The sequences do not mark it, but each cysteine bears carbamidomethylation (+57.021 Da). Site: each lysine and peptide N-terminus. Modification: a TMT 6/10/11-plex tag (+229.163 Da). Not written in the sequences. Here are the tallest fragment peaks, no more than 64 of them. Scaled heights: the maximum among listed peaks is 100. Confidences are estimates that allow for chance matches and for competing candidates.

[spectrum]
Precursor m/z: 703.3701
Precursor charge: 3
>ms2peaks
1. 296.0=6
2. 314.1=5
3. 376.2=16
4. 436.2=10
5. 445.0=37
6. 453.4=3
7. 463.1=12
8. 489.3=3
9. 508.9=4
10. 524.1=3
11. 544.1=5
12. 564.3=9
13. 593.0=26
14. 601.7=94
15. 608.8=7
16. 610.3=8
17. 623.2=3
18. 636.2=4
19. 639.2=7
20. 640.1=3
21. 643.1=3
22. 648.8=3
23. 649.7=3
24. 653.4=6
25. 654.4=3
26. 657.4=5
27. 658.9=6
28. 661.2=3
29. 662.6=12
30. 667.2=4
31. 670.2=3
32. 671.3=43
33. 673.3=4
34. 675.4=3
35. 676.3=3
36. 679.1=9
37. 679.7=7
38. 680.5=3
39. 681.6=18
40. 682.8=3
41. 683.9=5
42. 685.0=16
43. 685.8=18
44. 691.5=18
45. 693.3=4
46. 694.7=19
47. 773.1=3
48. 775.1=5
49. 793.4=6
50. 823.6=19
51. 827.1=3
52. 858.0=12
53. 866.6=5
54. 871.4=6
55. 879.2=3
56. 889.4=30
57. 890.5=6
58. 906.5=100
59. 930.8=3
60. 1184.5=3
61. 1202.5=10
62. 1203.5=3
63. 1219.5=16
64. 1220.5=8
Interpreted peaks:
* 376.2 = y(1) +K
* 463.1 = y(2) +S
* 564.3 = y(3) +T
* 679.1 = y(4) +D
* 889.4 = y(6) +PL
* 1202.5 = y(9) +PSE
* 601.7 = y(9) 2+
* 793.4 = b(5)
* 906.5 = b(6) +L
* 1219.5 = b(9) +PSE
* 610.3 = b(9) 2+
* 823.6 = b(13) 2+
* 661.2 = y(4)-H2O
* 871.4 = y(6)-H2O
* 858.0 = b(14)-H2O 2+
* 445.0 = y(6) 2+ or y(2)-H2O
* 593.0 = y(9)-H2O 2+ or y(9)-NH3 2+
* 890.5 = y(6) M+1
* 1203.5 = y(9) M+1
* 1220.5 = b(9) M+1
Sequence: CSNTTLPSEPLDTSK
Posterior probability: 99%
Chemical formula: C83[13C]8H152N20[15N]2O32S
Calculated monoisotopic mass: 2107.0873 Da
Share of listed intensity explained: 59%
From protein: D-arabinono-1,4-lactone oxidase (ALO1, P54783)
Protein positions: 359-373
Organism: Saccharomyces cerevisiae
Order taken from the database: C1-T5, P7-E9, P10-L11

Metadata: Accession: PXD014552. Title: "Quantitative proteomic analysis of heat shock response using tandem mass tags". Biological source: Saccharomyces cerevisiae. Sample details: run type: fraction series; method: TMT 2-plex, multinotch SPS-MS3, Orbitrap Fusion; fraction: fraction 14. Fragment m/z values are accurate only to about 0.5.